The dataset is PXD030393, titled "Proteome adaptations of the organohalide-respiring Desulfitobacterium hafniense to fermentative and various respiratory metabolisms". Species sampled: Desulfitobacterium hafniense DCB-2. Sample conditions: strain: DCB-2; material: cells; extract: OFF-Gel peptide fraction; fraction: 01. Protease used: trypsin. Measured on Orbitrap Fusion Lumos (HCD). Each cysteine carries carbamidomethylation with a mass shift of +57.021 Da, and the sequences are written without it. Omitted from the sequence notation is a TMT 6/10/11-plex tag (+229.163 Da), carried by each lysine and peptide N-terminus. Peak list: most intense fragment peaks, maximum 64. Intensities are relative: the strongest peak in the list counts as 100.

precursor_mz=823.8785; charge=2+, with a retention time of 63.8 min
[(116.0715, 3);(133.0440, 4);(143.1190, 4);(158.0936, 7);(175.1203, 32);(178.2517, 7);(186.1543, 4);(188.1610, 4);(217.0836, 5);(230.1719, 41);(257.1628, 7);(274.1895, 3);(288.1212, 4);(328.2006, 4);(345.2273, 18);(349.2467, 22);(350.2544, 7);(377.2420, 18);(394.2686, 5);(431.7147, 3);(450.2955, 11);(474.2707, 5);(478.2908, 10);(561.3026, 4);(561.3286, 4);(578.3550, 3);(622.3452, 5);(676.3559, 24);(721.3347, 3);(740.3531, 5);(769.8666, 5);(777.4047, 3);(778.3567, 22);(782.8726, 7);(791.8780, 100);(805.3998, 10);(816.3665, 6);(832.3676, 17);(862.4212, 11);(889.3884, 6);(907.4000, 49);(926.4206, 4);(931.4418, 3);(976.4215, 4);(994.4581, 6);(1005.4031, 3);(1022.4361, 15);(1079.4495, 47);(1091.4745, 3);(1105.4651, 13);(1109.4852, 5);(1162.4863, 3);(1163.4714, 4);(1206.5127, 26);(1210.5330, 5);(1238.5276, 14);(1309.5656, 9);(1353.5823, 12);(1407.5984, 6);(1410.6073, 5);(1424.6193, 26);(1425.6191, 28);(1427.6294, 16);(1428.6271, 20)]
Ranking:
1) FTM(ox)DEGCSEAVR, probability 99%
Modifications: oxidation on M3 | Molecular formula: C64[13C]4H108N17[15N]O25S2 | Calculated mass: 1645.7279 Da | Precursor mass error: +8.8 ppm | Explained intensity: 65% | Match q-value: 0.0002 | Protein: Valine--tRNA ligase (valS, B8FVG4) | Protein positions: 148-159 | Protein's organism: Desulfitobacterium hafniense | Residues the ladder does not order: none
Labelled peaks:
y1: 175.1203
y2: 274.1895
y3: 345.2273
y4: 474.2707
y5: 561.3026
y6: 721.3347
y7: 778.3567
y8: 907.4000
y9: 1022.4361
b1: 377.2420
b2: 478.2908
b4: 740.3531
b6: 926.4206
y1-NH3: 158.0936
y2-NH3: 257.1628
y3-NH3: 328.2006
y8-H2O: 889.3884
y9-NH3: 1005.4031
y10-CH4SO: 1105.4651
y11-CH4SO: 1206.5127
b3-CH4SO: 561.3286
b4-CH4SO: 676.3559
b5-CH4SO: 805.3998
b6-CH4SO: 862.4212
b8-CH4SO: 1109.4852
b9-CH4SO: 1238.5276
b10-CH4SO: 1309.5656
a1: 349.2467
a2: 450.2955
p-CH4SO^2: 791.8780
internal-SEA: 288.1212
imm(C(cam)): 133.0440
intact tag: 230.1719